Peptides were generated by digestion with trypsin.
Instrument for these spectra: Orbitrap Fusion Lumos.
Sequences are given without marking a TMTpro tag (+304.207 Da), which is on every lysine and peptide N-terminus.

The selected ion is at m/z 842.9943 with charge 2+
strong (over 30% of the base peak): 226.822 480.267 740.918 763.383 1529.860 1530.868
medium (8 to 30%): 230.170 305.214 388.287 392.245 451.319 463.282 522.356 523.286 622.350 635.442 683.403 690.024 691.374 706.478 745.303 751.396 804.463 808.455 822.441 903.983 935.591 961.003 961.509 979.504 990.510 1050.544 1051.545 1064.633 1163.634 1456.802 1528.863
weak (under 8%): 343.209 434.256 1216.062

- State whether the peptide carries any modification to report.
  No reportable modification.

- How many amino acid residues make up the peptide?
  10 amino acid residues.

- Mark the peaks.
  305.214 -> cleaved tag, 392.245 -> b1, 451.319 -> y1, 522.356 -> y2, 523.286 -> b2, 622.350 -> b3, 635.442 -> y3, 706.478 -> y4, 751.396 -> b4, 979.504 -> b6, 1050.544 -> b7, 1163.634 -> b8

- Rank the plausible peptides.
  SMVELDALAK
Estimated confidence: near certain

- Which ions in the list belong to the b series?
  b1, b2, b3, b4, b6, b7 and b8.